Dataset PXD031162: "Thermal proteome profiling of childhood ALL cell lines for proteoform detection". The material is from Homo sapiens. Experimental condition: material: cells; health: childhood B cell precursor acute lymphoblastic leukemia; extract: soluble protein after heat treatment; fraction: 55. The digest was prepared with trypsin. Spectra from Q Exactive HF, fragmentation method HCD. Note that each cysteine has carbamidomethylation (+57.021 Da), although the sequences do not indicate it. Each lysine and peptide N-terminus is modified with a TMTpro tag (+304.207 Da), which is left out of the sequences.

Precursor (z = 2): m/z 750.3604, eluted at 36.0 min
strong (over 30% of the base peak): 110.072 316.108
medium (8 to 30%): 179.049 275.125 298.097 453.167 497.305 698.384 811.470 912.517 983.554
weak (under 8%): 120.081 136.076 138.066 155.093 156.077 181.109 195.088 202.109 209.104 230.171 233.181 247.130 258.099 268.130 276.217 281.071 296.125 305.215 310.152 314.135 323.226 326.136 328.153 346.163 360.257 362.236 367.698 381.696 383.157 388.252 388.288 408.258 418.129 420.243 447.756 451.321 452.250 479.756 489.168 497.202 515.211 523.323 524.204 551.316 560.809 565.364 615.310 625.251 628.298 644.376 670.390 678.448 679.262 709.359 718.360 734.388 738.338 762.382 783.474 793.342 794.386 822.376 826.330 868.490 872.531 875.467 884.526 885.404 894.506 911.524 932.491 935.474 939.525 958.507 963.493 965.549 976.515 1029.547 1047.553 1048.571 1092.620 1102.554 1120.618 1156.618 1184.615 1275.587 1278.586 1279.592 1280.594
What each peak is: y(1) 179.049; y(2) 316.108; y(3) 453.167; y(4) 524.204; y(5) 625.251; y(6) 738.338; y(7) 885.404; b(1) 452.250; b(2) 615.310; b(3) 762.382; b(4) 875.467; b(5) 976.515; b(6) 1047.553; b(7) 1184.615; y(2)-18 298.097; b(2)-64 551.316; b(3)-64 698.384; b(4)-64 811.470; b(5)-64 912.517; b(5)-18 958.507; b(6)-64 983.554; b(6)-18 1029.547; b(7)-64 1120.618; a(3) 734.388; a(7) 1156.618; precursor-64(2+) 718.360; int AH-28 181.109; int AH 209.104; int HH-28 247.130; int HH 275.125; int TAH 310.152; int AHH 346.163; imm(H) 110.072; imm(F) 120.081; imm(Y) 136.076; whole tag 305.215
Match: M(+15.99)YFLTAHHC
Match confidence: 0.99
Modified residues: oxidation on M1
Calculated monoisotopic mass: 1498.7022 Da
Intensity explained: 66%
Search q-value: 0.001
Protein match: Protease 1 (P15636)
Location: 255-263
Order not fixed by the main ion series: none